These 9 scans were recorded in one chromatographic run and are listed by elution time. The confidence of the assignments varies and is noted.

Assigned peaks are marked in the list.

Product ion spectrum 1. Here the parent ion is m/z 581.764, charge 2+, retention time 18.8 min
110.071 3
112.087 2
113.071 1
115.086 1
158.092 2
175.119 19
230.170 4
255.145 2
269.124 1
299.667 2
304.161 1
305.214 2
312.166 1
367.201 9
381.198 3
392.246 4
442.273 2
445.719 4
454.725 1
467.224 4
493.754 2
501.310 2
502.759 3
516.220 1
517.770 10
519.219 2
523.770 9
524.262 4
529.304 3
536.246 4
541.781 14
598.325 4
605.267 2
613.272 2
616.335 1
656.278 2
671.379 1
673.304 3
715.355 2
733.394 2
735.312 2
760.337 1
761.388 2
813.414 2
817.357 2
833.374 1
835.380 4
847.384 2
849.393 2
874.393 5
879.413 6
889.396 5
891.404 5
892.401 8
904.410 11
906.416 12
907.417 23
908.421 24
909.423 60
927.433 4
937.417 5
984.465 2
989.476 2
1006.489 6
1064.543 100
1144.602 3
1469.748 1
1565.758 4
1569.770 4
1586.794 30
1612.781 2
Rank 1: unknown

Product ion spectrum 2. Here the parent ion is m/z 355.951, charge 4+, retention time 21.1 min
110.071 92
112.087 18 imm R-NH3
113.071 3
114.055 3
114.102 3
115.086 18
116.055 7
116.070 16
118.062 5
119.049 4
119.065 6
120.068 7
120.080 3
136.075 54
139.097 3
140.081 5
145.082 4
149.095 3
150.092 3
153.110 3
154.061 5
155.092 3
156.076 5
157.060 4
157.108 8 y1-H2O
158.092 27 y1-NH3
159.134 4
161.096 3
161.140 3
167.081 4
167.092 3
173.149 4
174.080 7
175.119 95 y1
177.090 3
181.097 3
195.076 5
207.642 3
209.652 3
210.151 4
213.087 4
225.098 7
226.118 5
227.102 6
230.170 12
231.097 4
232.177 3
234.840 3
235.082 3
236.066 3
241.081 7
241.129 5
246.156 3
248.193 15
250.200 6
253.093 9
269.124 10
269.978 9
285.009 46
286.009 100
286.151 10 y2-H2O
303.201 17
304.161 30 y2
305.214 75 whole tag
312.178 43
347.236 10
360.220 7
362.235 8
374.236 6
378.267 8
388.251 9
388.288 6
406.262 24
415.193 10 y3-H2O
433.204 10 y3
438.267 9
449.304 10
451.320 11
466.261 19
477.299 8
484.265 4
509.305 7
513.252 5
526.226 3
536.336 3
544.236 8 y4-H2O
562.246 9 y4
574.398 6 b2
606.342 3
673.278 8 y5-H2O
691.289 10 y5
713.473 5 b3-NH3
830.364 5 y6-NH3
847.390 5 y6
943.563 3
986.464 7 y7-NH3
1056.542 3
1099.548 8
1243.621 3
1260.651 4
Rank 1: (tmtpro)-LRREEEER
Certainty: secure
Bonds covered: 6 of 7 | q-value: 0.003

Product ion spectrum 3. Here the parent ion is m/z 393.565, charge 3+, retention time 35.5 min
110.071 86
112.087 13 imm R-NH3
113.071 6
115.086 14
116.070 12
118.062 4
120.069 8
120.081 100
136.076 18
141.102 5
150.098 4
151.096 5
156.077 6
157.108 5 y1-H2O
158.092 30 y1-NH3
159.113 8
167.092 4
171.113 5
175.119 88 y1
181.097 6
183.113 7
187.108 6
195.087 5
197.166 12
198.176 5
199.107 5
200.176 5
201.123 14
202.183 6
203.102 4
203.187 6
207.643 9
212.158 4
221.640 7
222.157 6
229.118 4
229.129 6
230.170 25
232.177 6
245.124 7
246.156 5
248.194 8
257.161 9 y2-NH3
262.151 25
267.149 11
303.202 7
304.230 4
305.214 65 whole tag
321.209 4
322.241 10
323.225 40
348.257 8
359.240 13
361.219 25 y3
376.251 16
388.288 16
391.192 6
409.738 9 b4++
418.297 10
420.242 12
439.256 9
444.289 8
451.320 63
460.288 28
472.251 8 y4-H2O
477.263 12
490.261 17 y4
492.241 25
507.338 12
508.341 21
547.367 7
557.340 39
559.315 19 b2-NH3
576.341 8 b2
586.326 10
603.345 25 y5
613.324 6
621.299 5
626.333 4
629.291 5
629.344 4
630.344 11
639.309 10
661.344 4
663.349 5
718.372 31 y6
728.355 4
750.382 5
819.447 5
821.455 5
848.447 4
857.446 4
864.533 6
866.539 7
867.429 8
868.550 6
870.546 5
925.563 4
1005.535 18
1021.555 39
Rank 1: (tmtpro)-RDLESVR
Certainty: probable
Bonds covered: 5 of 6 | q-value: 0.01

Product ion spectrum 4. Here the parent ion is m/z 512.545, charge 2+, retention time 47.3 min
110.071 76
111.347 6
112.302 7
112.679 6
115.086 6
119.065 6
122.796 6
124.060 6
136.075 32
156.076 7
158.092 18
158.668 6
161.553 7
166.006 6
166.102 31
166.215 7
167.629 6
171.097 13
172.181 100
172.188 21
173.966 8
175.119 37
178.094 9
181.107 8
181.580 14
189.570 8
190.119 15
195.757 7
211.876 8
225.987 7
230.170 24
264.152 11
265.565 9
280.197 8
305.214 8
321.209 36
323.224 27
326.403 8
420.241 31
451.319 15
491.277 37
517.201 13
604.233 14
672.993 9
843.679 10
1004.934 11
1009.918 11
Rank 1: no reliable match

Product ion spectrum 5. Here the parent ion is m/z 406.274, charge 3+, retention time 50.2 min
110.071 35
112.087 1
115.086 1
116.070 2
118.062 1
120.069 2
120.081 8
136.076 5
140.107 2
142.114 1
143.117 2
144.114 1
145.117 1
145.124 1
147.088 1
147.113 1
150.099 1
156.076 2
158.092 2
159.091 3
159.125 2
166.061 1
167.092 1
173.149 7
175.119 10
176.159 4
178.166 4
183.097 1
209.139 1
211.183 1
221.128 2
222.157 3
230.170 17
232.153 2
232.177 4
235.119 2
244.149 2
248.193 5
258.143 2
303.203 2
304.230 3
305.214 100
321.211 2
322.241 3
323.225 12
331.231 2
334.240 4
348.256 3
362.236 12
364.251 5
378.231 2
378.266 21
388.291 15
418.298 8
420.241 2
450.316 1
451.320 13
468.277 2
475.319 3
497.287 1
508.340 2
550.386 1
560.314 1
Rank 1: none found

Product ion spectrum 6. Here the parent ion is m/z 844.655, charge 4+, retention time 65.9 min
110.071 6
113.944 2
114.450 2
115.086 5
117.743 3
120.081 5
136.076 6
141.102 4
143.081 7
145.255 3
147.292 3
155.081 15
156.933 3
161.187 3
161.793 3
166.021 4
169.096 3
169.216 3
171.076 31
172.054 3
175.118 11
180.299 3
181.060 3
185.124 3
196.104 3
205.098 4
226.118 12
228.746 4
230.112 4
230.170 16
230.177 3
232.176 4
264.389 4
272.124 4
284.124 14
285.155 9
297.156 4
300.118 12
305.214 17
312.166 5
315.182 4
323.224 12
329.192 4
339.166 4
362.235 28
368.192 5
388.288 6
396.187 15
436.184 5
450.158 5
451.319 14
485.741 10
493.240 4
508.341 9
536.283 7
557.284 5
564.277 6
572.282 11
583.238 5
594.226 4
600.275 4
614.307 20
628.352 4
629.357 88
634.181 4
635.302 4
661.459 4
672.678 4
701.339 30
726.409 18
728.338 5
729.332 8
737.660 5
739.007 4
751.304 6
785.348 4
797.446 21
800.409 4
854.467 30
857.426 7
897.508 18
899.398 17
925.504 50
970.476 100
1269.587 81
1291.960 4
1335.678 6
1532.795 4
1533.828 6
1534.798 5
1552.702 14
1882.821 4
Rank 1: unassigned

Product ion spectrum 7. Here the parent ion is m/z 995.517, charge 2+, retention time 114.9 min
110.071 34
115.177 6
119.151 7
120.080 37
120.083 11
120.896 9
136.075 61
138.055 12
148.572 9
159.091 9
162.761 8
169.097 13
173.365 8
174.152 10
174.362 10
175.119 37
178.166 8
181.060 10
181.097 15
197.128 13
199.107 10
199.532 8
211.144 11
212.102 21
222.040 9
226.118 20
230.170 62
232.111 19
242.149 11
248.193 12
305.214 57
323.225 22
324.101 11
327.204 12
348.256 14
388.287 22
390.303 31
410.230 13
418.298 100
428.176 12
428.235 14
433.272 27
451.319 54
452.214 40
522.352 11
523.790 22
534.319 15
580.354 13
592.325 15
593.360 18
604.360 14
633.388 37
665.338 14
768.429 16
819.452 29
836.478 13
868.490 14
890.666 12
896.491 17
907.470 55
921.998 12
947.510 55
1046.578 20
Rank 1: no reliable match

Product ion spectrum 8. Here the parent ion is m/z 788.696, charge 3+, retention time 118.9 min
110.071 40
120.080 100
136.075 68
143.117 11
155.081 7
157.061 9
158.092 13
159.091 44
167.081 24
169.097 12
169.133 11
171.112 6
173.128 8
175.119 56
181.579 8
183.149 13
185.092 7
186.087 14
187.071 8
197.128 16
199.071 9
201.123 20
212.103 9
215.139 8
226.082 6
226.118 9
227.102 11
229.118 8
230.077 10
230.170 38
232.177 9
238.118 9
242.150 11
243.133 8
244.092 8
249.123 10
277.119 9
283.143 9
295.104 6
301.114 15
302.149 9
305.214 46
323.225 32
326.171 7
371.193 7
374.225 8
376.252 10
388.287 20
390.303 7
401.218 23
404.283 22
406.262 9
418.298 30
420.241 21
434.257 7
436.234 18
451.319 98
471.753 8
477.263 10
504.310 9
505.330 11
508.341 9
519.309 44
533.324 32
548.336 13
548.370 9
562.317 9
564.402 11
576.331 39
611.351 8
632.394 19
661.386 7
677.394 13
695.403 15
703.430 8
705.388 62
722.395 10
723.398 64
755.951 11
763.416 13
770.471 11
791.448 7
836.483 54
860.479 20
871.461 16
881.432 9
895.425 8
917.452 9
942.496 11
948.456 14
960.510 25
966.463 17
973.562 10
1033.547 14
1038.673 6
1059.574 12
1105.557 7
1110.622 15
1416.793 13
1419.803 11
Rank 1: unknown

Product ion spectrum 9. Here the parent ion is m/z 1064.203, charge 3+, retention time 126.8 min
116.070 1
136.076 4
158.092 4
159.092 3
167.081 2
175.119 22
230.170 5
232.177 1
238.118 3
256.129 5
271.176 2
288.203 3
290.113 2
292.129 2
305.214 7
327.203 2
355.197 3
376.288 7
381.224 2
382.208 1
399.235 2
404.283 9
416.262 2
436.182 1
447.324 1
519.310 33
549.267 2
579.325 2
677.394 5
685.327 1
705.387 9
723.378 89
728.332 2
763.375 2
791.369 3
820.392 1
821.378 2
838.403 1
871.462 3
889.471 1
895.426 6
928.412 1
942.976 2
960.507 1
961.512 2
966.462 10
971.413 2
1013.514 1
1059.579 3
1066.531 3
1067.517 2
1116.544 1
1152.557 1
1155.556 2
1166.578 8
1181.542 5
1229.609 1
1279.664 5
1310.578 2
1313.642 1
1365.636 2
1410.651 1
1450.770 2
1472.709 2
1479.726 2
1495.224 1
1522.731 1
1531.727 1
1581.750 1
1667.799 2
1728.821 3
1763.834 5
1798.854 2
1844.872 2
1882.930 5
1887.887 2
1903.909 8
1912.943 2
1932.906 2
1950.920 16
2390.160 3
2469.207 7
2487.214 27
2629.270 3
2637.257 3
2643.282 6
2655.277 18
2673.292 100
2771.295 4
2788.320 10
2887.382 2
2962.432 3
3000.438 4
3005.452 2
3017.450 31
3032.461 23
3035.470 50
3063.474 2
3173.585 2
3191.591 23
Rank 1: none found

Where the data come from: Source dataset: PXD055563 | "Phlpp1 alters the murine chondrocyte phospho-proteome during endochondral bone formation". Sample origin: Mus musculus. Sample details: material: chondrocytes; extract: total protein (unenriched); fraction: 05. The proteins were cleaved with trypsin. Run on Orbitrap Fusion Lumos.